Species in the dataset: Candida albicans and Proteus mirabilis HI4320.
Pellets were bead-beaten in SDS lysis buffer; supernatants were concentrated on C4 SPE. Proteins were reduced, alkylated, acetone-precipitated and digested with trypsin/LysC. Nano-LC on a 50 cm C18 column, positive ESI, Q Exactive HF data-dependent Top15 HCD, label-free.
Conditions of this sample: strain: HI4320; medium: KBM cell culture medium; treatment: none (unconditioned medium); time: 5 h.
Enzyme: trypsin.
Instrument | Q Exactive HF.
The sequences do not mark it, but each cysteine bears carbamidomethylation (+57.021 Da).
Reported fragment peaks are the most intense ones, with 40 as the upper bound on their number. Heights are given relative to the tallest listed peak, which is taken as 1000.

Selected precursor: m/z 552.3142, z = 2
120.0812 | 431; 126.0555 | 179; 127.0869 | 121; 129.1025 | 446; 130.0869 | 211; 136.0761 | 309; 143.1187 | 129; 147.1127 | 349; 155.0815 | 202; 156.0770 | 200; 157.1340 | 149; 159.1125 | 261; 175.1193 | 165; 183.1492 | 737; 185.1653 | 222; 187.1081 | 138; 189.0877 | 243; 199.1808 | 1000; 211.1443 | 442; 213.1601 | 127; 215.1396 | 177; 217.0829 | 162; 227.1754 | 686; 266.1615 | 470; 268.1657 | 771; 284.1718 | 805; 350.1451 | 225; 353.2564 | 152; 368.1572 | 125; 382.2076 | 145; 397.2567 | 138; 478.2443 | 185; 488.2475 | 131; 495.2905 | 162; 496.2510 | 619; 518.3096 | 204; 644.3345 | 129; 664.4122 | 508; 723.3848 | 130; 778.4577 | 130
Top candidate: (+26)-IAGINIPDHK
Posterior probability: 90%
Modified residues: an acetaldehyde adduct on the N-terminus
Monoisotopic mass: 1102.6135 Da
Matched intensity: 46%
Cleavages seen: 7 of 9
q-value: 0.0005
Source protein: Small ribosomal subunit protein uS13 (rpsM, B4F1K6)
Observed mass: 1102.614 Da
Residues the ladder does not order: I1-A2, P7-D8
Labelled peaks:
y1+ 147.1127
y2+ 284.1718
y4+ 496.2510
y6+ 723.3848
b2+ 211.1443
b3+ 268.1657
b5+ 495.2905
y1-H2O+ 129.1025
y1-NH3+ 130.0869
y2-H2O+ 266.1615
y4-H2O+ 478.2443
a2+ 183.1492
int PDH 350.1451